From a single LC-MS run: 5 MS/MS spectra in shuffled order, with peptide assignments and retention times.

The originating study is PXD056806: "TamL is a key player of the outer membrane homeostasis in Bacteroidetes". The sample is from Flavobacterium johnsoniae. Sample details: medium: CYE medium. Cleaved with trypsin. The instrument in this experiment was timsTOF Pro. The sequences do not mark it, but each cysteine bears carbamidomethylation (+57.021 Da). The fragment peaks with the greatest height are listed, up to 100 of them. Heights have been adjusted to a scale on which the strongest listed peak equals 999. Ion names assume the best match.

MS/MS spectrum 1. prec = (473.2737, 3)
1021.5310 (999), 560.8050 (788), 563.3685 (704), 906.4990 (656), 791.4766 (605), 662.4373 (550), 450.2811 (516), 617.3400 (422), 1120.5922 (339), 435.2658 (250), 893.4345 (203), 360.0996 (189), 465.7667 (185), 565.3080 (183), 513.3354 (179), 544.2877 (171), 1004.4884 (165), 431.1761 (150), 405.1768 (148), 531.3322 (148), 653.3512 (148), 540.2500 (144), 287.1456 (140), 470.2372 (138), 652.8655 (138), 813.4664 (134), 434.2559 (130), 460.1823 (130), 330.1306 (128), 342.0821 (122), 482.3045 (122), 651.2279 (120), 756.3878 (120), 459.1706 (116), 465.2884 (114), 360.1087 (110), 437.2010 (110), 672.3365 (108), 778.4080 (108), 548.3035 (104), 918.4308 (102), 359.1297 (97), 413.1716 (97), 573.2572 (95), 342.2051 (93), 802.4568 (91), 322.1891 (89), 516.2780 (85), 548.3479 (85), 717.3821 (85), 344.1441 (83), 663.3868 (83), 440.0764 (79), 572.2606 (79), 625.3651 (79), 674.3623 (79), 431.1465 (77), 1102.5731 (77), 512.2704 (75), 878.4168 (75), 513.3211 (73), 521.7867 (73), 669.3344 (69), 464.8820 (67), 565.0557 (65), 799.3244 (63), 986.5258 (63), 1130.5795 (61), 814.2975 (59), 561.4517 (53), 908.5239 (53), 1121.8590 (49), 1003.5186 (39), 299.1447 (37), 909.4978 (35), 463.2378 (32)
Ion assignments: 450.2811 = y_3 +FRK, 563.3685 = y_4 +L, 662.4373 = y_5 +V, 791.4766 = y_6 +E, 906.4990 = y_7 +D, 1021.5310 = y_8 +D, 1120.5922 = y_9 +V, 560.8050 = y_9(2+), 617.3400 = y_10(2+) +L, 652.8655 = y_11(2+) +A, 756.3878 = b_7, 1003.5186 = y_8-H2O, 1004.4884 = y_8-NH3, 1102.5731 = y_9-H2O, 330.1306 = internal VDD, 342.2051 = internal EVL, 344.1441 = internal DEV, 459.1706 = internal VDDE
Call: IALVDDEVLFRK [99%]
Retention time: 66.1 min

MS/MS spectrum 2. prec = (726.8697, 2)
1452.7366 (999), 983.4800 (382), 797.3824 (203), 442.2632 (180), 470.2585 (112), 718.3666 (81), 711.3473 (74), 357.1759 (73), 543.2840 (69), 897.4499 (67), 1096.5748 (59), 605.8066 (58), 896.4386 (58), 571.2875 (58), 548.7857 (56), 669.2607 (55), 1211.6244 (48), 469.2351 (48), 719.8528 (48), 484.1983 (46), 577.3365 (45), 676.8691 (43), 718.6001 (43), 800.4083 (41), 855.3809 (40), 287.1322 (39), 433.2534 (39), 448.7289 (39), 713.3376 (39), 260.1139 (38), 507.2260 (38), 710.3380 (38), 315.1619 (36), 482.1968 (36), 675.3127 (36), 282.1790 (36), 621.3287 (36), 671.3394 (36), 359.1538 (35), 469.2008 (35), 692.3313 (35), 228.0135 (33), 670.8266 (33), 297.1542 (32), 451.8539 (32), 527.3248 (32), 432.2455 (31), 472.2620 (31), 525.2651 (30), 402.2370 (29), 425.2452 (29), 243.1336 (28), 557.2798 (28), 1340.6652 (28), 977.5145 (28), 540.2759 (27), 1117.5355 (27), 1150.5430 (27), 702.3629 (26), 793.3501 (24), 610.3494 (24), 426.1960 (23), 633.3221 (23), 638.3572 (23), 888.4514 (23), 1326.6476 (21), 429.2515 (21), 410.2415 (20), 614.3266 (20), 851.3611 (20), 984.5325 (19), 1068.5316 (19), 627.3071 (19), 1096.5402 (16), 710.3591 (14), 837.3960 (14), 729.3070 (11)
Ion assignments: 710.3380 = y_5, 797.3824 = y_6 +S, 896.4386 = y_7 +V, 448.7289 = y_7(2+), 983.4800 = y_8 +S, 1096.5748 = y_9 +I, 548.7857 = y_9(2+), 605.8066 = y_10(2+) +N, 243.1336 = b_2 +LE, 357.1759 = b_3 +N, 470.2585 = b_4 +I, 1150.5430 = b_10, 692.3313 = y_5-H2O, 540.2759 = b_5-NH3, 638.3572 = b_6-H2O, 888.4514 = b_8-H2O, 442.2632 = a_4, 718.3666 = prec-NH3(2+), 1452.7366 = prec
Call: LENISVSYDERK [99%]
Retention time: 31.0 min

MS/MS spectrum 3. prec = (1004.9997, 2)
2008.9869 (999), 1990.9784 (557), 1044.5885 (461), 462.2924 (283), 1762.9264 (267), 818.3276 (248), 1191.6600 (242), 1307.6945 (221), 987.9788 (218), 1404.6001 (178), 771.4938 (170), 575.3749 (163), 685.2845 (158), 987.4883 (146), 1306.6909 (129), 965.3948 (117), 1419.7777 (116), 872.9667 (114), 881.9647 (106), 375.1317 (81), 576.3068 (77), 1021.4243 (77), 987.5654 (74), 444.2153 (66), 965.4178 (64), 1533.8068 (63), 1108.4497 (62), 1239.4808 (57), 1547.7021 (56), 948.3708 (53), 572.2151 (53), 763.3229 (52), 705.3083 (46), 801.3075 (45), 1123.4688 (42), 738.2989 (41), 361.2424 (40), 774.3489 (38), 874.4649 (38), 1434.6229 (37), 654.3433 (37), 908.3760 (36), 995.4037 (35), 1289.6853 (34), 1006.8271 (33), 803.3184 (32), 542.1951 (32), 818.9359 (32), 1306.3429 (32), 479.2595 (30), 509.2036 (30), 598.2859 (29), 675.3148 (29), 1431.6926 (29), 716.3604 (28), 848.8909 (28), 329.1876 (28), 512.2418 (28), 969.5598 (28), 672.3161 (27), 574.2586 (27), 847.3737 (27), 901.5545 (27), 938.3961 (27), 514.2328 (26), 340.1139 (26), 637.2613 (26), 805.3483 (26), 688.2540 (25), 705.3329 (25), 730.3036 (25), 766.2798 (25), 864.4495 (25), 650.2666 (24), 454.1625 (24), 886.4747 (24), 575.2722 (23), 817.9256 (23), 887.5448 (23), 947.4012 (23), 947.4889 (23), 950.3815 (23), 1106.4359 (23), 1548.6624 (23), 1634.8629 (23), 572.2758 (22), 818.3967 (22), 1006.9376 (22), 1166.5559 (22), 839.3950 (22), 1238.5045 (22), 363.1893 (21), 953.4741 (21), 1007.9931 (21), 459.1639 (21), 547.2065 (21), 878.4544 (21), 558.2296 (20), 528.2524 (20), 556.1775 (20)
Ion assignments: 361.2424 = y_3 +TLK, 462.2924 = y_4 +T, 575.3749 = y_5 +I, 771.4938 = y_7 +PV, 987.5654 = y_9 +TD, 1044.5885 = y_10 +G, 1191.6600 = y_11 +F, 1306.6909 = y_12 +D, 1419.7777 = y_13 +L, 1533.8068 = y_14 +N, 1634.8629 = y_15 +T, 817.9256 = y_15(2+), 1762.9264 = y_16 +Q, 881.9647 = y_16(2+), 947.4889 = y_17(2+) +M, 375.1317 = b_3 +DMQ, 818.3276 = b_7, 965.3948 = b_8 +F, 1123.4688 = b_10 +GT, 1238.5045 = b_11 +D, 1434.6229 = b_13 +PV, 1547.7021 = b_14 +I, 969.5598 = y_9-H2O, 1289.6853 = y_12-NH3, 872.9667 = y_16-H2O(2+), 572.2151 = b_5-H2O, 685.2845 = b_6-H2O, 801.3075 = b_7-NH3, 947.4012 = b_8-H2O, 948.3708 = b_8-NH3, 1106.4359 = b_10-NH3, 2008.9869 = prec
Call: DMQTNLDFGTDPVITTLK [99%]
Retention time: 75.4 min

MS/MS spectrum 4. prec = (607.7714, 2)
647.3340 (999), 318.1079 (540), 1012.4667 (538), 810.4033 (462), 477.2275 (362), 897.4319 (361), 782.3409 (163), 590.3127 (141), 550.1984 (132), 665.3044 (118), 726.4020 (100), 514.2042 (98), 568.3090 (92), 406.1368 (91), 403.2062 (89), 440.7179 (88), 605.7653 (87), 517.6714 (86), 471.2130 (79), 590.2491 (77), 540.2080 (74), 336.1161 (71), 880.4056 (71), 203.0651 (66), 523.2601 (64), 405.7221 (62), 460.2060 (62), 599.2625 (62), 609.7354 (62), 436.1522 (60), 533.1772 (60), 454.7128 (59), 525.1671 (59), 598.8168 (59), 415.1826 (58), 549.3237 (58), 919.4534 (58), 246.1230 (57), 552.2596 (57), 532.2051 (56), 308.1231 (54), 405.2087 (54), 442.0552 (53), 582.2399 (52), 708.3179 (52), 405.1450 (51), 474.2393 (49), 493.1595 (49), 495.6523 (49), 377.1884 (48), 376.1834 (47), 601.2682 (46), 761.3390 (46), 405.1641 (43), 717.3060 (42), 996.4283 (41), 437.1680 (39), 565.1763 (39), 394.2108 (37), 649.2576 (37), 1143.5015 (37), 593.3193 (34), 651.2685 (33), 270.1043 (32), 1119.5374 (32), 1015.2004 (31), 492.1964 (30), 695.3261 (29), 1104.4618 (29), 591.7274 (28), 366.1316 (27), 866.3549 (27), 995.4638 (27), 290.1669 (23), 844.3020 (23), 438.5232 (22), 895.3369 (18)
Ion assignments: 376.1834 = y_3 +NDK, 477.2275 = y_4 +T, 590.3127 = y_5 +I, 647.3340 = y_6 +G, 810.4033 = y_7 +Y, 897.4319 = y_8 +S, 1012.4667 = y_9 +D, 1143.5015 = y_10 +M, 318.1079 = b_3 +AMD, 405.1450 = b_4 +S, 460.2060 = y_4-NH3, 880.4056 = y_8-NH3, 550.1984 = b_5-H2O, 599.2625 = prec-NH3(2+), 203.0651 = internal DS, 308.1231 = internal SYG, 366.1316 = internal DSY
Call: AMDSYGITNDK [99%]
Retention time: 25.6 min

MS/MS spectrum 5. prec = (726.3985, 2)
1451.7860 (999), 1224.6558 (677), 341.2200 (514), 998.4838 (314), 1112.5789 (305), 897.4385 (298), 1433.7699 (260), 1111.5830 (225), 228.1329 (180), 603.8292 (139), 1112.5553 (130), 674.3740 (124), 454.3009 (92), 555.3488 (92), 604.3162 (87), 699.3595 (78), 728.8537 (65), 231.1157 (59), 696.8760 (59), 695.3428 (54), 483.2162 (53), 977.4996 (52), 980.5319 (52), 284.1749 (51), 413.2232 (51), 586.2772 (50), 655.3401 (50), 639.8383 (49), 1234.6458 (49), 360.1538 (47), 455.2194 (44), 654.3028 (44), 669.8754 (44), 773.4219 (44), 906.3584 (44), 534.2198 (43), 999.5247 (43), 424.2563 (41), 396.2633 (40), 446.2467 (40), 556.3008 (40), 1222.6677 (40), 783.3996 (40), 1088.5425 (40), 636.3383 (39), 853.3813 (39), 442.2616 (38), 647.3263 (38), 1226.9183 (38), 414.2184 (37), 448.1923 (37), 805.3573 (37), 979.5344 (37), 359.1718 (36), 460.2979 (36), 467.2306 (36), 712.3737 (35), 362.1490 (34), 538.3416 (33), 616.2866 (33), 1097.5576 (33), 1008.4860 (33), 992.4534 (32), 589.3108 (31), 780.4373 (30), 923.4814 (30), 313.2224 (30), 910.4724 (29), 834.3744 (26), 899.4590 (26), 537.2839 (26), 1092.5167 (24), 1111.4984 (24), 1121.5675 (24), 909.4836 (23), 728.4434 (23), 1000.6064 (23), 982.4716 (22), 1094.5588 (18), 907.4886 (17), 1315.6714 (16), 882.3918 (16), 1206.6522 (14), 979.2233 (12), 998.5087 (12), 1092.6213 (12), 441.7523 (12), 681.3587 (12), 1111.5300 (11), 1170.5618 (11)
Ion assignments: 284.1749 = y_2 +HK, 655.3401 = y_5 +EIE, 783.3996 = y_6 +Q, 897.4385 = y_7 +N, 998.4838 = y_8 +T, 1111.5830 = y_9 +L, 556.3008 = y_9(2+), 1224.6558 = y_10 +I, 228.1329 = b_2 +NI, 341.2200 = b_3 +I, 454.3009 = b_4 +L, 555.3488 = b_5 +T, 1094.5588 = y_9-NH3, 1206.6522 = y_10-H2O, 603.8292 = y_10-H2O(2+), 604.3162 = y_10-NH3(2+), 780.4373 = b_7-NH3, 909.4836 = b_8-NH3, 313.2224 = a_3, 1451.7860 = prec, 442.2616 = internal ILTN, 1112.5789 = y_9 isotope
Call: NIILTNQEIEHK [99%]
Retention time: 36.2 min